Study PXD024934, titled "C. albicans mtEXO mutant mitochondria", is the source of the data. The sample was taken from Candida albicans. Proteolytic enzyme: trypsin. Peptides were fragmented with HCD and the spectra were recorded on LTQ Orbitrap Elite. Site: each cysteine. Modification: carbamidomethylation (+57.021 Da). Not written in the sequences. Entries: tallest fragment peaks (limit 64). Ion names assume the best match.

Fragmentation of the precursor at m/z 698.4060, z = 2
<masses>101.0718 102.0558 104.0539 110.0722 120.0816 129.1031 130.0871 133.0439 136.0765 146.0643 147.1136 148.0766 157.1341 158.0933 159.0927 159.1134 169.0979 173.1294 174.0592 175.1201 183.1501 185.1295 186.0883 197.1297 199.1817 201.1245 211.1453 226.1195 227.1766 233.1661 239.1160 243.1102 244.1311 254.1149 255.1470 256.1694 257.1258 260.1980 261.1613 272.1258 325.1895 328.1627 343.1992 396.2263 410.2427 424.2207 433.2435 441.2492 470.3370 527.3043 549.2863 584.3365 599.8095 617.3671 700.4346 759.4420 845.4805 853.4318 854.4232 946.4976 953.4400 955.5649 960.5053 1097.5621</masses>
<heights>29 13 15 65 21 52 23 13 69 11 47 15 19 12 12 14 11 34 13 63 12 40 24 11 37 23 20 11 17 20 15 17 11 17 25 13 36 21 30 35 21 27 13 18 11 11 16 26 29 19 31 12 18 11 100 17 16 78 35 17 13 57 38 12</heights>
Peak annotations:
m/z 147.1136: y1
m/z 433.2435: y4
m/z 617.3671: y6
m/z 759.4420: y8
m/z 955.5649: y10
m/z 185.1295: b2
m/z 256.1694: b3
m/z 441.2492: b5
m/z 129.1031: y1-H2O
m/z 130.0871: y1-NH3
m/z 424.2207: b5-NH3
m/z 157.1341: a2
m/z 101.0718: Imm-Q
Putative IDs:
  IAANAPVAAALGQTK | 99%
Modifications: none | Molecular formula: C61H106N18O19 | Theoretical neutral mass: 1394.7882 Da | Error: +6.6 ppm | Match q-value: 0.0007 | Source protein: 3-keto-steroid reductase ERG27 (ERG27, Q5A888) | Residues: 277-291 | Taxon: Candida albicans | Residues whose order the peaks leave open: I1-A2, N4-A5, P6-V7, A10-L11, G12-T14